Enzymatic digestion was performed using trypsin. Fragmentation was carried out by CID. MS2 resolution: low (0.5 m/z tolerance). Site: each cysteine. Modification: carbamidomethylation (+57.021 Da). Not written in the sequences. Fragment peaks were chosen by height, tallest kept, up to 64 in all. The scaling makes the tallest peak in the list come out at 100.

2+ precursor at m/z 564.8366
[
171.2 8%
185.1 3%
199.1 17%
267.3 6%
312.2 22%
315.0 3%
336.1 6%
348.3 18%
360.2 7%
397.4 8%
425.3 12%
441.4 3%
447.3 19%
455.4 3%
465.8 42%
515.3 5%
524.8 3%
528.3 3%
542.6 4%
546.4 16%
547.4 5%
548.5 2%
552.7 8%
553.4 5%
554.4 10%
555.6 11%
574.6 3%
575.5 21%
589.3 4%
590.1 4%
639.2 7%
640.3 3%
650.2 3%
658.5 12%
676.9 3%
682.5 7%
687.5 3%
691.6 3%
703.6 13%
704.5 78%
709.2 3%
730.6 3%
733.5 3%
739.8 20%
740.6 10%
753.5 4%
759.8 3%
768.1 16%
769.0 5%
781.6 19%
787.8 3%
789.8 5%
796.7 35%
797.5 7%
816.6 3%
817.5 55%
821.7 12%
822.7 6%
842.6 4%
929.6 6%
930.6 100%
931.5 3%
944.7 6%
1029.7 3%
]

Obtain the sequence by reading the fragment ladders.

The neutral mass of the precursor (m/z 564.8366, 2+) is 1127.659 Da.

y fragments, read from the C-terminus, starting with one water and one proton (19.018):
y? 185.1: +166.1 = an unread stretch
y? 348.3: +163.2 = Y
y? 447.3: +99.0 = V
y? 575.5: +128.2 = K/Q
y? 704.5: +129.0 = E
y? 817.5: +113.0 = L/I
y? 930.6: +113.1 = L/I
y? 1029.7: +99.1 = V
From the last y ion up to MH+: 99.0 = V

b-ion ladder, read starting at the N-terminus, from a single proton (1.007):
b2 199.1: +198.1 = a gap (could be P + T, or V + V, in either order)
b3 312.2: +113.1 = L/I
b4 425.3: +113.1 = L/I
b5 554.4: +129.1 = E
b6 682.5: +128.1 = K/Q
b7 781.6: +99.1 = V
b8 944.7: +163.1 = Y
Subtract the last b ion from the whole peptide (MH+, less water): 166.0 = an unread stretch

Putting the steps together: VVLLE(K/Q)VY<166.1>. This is not a full sequence. Read L as L or I.

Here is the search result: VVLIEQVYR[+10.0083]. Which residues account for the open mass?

- R[+10.0083]: calculated 166.109, observed 166.1
Peptide mass: 1127.658 Da (calculated).

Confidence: 0.99
Assigned peaks: 930.6 is y7; 704.5 is y5; 817.5 is y6; 465.8 is y7++; 312.2 is b3; 575.5 is y4; 781.6 is b7; 447.3 is y3; 348.3 is y2; 199.1 is b2; 425.3 is b4; 554.4 is b5; 397.4 is a4; 171.2 is a2; 682.5 is b6; 944.7 is b8; 185.1 is y1; 1029.7 is y8; 931.5 is y7 iso1